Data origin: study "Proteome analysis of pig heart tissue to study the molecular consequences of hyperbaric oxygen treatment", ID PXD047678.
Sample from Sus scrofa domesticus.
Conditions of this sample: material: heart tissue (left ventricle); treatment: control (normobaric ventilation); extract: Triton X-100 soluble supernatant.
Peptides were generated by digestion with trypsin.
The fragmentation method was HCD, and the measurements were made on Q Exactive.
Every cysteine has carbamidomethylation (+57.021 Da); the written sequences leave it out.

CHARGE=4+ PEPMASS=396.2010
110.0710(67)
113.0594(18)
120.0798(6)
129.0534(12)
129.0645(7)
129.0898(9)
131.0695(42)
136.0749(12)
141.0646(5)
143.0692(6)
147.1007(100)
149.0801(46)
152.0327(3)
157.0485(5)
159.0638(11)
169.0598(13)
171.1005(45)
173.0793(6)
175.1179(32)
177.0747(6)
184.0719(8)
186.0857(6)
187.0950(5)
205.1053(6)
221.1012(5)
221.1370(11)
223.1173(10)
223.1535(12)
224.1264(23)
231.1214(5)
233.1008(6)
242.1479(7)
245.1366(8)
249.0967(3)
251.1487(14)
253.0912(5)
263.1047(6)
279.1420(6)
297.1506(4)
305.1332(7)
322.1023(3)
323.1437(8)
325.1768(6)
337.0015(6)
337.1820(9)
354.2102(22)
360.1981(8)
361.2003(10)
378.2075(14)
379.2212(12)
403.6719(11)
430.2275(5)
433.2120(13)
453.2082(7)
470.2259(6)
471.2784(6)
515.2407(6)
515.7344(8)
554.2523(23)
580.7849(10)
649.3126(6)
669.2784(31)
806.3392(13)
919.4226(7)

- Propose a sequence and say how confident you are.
  VGQHLQLHDTYDR - very high, 99%

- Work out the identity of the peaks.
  [(110.0710, "Imm-H"), (136.0749, "Imm-Y"), (175.1179, "y1"), (323.1437, "int. GQH"), (403.6719, "y6(2+)"), (433.2120, "y10(3+)"), (453.2082, "y3"), (515.2407, "y8-18(2+)"), (515.7344, "y8-17(2+)"), (554.2523, "y4"), (580.7849, "y9(2+)"), (649.3126, "y10(2+)"), (669.2784, "y5"), (806.3392, "y6"), (919.4226, "y7")]

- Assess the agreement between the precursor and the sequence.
  We calculate m/z 396.1997, so the error is +3.4 ppm.

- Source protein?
  Myosin-binding protein C, cardiac-type (A0A8D1JYK6), residues 275 to 287; number of other genes with the same peptide: 26.

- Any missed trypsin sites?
  No, none.